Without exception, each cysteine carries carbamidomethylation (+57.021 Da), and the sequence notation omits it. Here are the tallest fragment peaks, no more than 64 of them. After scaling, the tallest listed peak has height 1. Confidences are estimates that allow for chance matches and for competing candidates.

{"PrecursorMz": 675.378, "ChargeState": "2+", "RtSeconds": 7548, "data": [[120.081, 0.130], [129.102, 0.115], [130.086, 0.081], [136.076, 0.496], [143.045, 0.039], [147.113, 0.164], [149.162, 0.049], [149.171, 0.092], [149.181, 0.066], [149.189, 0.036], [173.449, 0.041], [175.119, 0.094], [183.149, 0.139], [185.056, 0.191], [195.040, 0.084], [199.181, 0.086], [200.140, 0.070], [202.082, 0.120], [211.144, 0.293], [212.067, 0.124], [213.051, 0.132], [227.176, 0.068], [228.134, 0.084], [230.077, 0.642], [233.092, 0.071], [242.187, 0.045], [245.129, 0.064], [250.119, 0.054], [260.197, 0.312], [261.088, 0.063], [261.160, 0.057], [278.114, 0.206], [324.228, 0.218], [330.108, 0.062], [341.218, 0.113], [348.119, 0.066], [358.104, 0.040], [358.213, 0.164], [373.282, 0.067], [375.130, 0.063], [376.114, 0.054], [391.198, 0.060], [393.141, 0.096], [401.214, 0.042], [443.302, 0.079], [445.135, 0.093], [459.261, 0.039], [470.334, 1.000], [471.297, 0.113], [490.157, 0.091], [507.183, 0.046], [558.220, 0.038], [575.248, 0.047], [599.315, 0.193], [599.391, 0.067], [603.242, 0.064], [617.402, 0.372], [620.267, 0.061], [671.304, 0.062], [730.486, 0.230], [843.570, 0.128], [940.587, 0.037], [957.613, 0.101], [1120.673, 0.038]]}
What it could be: {"DNYNLLFPLLK": "confident"}
Cleavages seen: 9 of 10
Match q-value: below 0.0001
Source protein: Polysaccharide deacetylase (HMPREF3221_00429, A0A133P8R2)
Position in protein: 84-94
Species: Fusobacterium nucleatum
Measured neutral mass: 1348.741 Da
Assignments: y(1) 147.113; y(2) 260.197; y(3) 373.282; y(4) 470.334; y(5) 617.402; y(6) 730.486; y(7) 843.570; y(8) 957.613; y(9) 1120.673; b(2) 230.077; b(3) 393.141; b(4) 507.183; b(5) 620.267; y(1)-H2O 129.102; y(1)-NH3 130.086; y(2)-H2O 242.187; y(8)-NH3 940.587; b(2)-H2O 212.067; b(2)-NH3 213.051; b(3)-H2O 375.130; b(3)-NH3 376.114; b(4)-NH3 490.157; b(5)-NH3 603.242; a(2) 202.082; internal-PL-CO 183.149; internal-LL-CO 199.181; internal-NL-CO 200.140; internal-PL 211.144; internal-LL 227.176; internal-NL 228.134; internal-FP 245.129; internal-NY-CO 250.119; internal-LF 261.160; internal-NY 278.114; internal-PLL 324.228; internal-NLL 341.218; internal-LFP 358.213; internal-YNL 391.198; internal-LLFP 471.297; immonium F 120.081; immonium Y 136.076

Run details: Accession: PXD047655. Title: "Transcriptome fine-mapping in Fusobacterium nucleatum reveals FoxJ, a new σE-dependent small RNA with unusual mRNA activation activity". The analysed material came from Fusobacterium nucleatum subsp. nucleatum ATCC 23726. The sample: strain: ATCC 23726; material: cells; genome: NZ_CP028109.1. Enzyme used for proteolysis: trypsin. MS2 spectra: HCD, acquired on Orbitrap Fusion.